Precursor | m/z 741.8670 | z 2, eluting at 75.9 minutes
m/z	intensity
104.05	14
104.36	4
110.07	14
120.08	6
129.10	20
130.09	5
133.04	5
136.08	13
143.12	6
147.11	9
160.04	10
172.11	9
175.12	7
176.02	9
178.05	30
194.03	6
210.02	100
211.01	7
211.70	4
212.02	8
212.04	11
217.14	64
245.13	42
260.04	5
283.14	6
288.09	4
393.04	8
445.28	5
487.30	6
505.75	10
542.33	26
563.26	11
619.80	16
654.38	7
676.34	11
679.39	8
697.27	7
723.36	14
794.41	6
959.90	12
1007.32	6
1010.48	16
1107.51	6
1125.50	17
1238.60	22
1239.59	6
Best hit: MLLDSEDHPGQLK
Reliability: high, 99%
Alternatives: none close
Modified residues: none; Molecular formula: C63H103N17O22S; Matched intensity: 51%; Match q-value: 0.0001; Order taken from the database: S5-E6, G10-L12
What each peak is:
147.11	y1
445.28	y4
542.33	y5
679.39	y6
794.41	y7
1010.48	y9
505.75	y9++
1125.50	y10
563.26	y10++
1238.60	y11
619.80	y11++
676.34	y12++
245.13	b2
129.10	y1-H2O
130.09	y1-NH3
1107.51	y10-H2O
217.14	a2
283.14	int PGQ
104.05	immonium M
110.07	immonium H

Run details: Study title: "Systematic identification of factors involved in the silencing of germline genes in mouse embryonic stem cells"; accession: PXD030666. Taxonomy: Mus musculus. The sample: material: embryonic stem cells; genotype: Usp7 knockout; treatment: anti-USP7 immunoprecipitation; extract: USP7 immunoprecipitate. Proteins were proteolysed with trypsin. The instrument was Q Exactive Plus.